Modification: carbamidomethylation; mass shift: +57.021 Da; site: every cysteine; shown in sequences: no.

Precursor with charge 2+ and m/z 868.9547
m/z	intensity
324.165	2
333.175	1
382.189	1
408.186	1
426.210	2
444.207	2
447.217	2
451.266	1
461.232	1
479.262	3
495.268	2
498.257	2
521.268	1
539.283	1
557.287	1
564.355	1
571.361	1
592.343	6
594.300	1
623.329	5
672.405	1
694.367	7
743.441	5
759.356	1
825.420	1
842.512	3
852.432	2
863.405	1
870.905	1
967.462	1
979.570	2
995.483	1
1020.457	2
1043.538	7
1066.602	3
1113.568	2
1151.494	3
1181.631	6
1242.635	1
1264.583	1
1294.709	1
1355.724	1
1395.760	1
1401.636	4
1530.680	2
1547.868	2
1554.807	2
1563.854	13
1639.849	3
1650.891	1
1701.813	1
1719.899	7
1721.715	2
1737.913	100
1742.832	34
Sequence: PHFLQAPGDLTVQEGK
Conf.: 85%
Formula: C78H121N21O24
Error: +3.2 ppm
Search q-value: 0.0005
From protein: Palladin (PALLD, Q8WX93)
Protein positions: 1135-1150
Taxon: Homo sapiens
Explained peaks:
324.165	2	?
333.175	1	y3
382.189	1	b3
408.186	1	?
426.210	2	?
444.207	2	y4-NH3
447.217	2	?
451.266	1	?
461.232	1	y4
479.262	3	?
495.268	2	b4
498.257	2	?
521.268	1	?
539.283	1	?
557.287	1	?
564.355	1	?
571.361	1	?
592.343	6	?
594.300	1	?
623.329	5	b5
672.405	1	?
694.367	7	b6
743.441	5	?
759.356	1	?
825.420	1	?
842.512	3	?
852.432	2	?
863.405	1	?
870.905	1	?
967.462	1	?
979.570	2	?
995.483	1	?
1020.457	2	?
1043.538	7	y10
1066.602	3	?
1113.568	2	?
1151.494	3	?
1181.631	6	?
1242.635	1	y12
1264.583	1	?
1294.709	1	?
1355.724	1	y13
1395.760	1	?
1401.636	4	?
1530.680	2	?
1547.868	2	?
1554.807	2	?
1563.854	13	?
1639.849	3	y15
1650.891	1	?
1701.813	1	?
1719.899	7	?
1721.715	2	?
1737.913	100	?
1742.832	34	?

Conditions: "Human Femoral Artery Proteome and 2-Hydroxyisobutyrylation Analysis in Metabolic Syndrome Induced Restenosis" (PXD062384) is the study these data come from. The sample material stems from Homo sapiens. The sample was digested using trypsin. These spectra were measured on timsTOF Pro. Fragment m/z values are singly charged equivalents where a charge could be assigned, and as recorded otherwise.